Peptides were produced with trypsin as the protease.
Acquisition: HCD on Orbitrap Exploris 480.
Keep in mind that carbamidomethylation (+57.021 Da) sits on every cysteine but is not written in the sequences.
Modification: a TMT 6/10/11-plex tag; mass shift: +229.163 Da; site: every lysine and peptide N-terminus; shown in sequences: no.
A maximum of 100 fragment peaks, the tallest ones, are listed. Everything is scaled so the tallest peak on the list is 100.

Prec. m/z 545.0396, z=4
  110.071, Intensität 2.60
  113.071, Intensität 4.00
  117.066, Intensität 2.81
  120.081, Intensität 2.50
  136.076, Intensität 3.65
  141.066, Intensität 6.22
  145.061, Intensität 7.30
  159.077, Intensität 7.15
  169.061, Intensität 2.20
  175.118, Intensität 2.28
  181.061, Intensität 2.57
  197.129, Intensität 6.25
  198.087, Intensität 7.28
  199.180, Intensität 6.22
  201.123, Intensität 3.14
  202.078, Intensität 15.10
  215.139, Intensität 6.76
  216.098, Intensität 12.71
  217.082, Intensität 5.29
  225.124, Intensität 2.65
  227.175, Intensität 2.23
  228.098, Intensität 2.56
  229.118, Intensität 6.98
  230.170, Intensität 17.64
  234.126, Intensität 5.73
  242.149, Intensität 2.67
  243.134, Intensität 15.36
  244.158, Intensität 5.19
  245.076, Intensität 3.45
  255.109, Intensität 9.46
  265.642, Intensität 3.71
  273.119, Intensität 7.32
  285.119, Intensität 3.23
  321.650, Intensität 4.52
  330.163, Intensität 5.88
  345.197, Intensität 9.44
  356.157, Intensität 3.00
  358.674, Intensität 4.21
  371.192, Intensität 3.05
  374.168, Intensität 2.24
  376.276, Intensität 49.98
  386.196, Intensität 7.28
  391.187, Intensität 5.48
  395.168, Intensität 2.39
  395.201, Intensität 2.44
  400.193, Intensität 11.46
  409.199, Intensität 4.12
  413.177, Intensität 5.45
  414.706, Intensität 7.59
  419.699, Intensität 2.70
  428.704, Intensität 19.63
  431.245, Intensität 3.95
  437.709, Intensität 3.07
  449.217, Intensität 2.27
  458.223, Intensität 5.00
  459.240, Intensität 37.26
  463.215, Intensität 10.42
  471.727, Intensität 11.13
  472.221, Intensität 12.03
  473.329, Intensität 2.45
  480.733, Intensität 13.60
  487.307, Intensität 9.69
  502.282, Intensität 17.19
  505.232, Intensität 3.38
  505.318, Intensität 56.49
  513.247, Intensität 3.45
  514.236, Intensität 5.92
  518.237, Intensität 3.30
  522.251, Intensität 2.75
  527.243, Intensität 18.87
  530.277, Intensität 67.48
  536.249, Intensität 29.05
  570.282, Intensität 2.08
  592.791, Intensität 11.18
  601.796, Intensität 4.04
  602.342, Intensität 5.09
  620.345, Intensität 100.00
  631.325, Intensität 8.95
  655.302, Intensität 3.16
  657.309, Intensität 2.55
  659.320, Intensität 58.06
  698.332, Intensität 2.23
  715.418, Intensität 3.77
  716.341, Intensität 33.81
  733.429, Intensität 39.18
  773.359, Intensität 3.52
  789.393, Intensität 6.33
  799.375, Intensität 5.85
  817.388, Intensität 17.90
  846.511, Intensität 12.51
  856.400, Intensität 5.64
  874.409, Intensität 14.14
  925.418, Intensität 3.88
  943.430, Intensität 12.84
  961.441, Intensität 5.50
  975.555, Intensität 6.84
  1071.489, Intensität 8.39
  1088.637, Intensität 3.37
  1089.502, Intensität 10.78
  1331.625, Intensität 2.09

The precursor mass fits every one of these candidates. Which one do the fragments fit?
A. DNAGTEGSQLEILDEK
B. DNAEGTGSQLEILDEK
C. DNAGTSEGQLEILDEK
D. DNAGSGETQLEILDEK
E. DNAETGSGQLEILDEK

B (DNAEGTGSQLEILDEK).

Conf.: almost certain, 99%
Fragment ions: 117.066 internal GS-CO, 141.066 internal GT-H2O, 145.061 internal GS, 159.077 internal GT, 198.087 internal SQ-H2O, 199.180 internal IL-CO, 201.123 internal LD-CO, 215.139 internal LE-CO, 216.098 internal SQ, 217.082 internal DE-CO, 225.124 internal LE-H2O, 227.175 internal IL, 229.118 internal LD, 230.170 cleaved tag, 242.149 internal QL, 243.134 internal LE, 244.158 y2-H2O(2+), 245.076 internal DE, 255.109 internal GSQ-H2O, 273.119 internal GSQ, 345.197 b1, 371.192 internal QLE, 374.168 internal TGSQ, 376.276 y1, 431.245 a2, 458.223 internal SQLE, 459.240 b2, 487.307 y2-H2O, 502.282 a3, 505.318 y2, 513.247 b3-NH3, 530.277 b3, 620.345 y3, 631.325 a4, 659.320 b4, 698.332 b5-H2O, 715.418 y4-H2O, 716.341 b5, 733.429 y4, 789.393 a6, 799.375 b6-H2O, 817.388 b6, 846.511 y5, 856.400 b7-H2O, 874.409 b7, 943.430 b8-H2O, 961.441 b8, 975.555 y6, 1071.489 b9-H2O, 1088.637 y7, 1089.502 b9, 1331.625 b11